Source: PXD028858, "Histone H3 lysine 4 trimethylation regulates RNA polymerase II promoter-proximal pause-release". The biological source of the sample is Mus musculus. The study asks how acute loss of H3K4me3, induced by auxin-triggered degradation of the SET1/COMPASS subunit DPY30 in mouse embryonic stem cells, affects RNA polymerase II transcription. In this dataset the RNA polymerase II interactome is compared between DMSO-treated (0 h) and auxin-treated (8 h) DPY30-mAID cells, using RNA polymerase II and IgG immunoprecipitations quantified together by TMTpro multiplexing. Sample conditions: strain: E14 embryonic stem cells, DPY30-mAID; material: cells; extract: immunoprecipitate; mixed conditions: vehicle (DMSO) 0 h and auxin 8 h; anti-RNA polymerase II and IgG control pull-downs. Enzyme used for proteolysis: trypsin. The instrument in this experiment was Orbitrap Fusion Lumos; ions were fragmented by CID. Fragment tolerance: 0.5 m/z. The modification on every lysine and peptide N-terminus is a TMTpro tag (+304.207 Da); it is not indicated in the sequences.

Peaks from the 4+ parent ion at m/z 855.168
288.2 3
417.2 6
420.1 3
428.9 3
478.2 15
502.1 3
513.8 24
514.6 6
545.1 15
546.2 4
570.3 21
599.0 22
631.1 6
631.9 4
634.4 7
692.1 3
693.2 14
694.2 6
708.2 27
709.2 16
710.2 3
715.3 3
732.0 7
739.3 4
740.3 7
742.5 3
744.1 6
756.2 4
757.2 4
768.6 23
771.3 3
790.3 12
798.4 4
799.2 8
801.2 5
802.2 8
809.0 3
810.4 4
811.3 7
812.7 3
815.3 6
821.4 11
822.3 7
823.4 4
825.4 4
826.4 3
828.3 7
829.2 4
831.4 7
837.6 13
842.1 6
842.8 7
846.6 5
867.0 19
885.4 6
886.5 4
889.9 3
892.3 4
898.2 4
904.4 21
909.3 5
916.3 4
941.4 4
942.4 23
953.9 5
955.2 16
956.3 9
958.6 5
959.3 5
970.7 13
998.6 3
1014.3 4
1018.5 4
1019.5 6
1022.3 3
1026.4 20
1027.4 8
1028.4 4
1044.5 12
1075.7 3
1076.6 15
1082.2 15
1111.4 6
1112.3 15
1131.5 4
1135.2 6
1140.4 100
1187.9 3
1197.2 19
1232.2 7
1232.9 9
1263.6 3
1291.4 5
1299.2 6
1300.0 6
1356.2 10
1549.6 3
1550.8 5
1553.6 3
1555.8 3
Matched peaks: y2 +IR 288.2 | y3 +E 417.2 | y4 +Q 545.1 | y5 +Y 708.2 | y6 +I 821.4 | y7 +A 892.3 | y13(2+) 768.6 | y16(2+) +EEL 953.9 | y17(2+) +E 1018.5 | y20(2+) +GAD 1140.4 | y22(2+) +AI 1232.2 | b4 693.2 | b6 +YV 955.2 | b6(2+) 478.2 | b7 +A 1026.4 | b7(2+) 513.8 | b8(2+) +I 570.3 | b9(2+) +G 599.0 | b15(2+) 942.4 | b16(2+) +G 970.7 | y4 M+1 546.2 | b4 M+1 694.2 | y5 M+1 709.2 | y6 M+1 822.3 | b6 M+1 956.3 | b7 M+1 1027.4
Likeliest peptide: TGDDYVAIGADEEELGSQIEEAIYQEIR
Estimated probability: 0.99
Other candidates: none in contention
Modified residues: only the fixed ones; Molecular formula: C141[13C]7H230N34[15N]2O56; Calculated monoisotopic mass: 3416.6432 Da; Explained intensity: 48%; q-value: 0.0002; From protein: Transcription elongation factor A protein 1 (Tcea1, P10711); Residues the ladder does not order: T1-D4, Y5-V6, A10-D11, E13-L15, S17-E21, I27-R28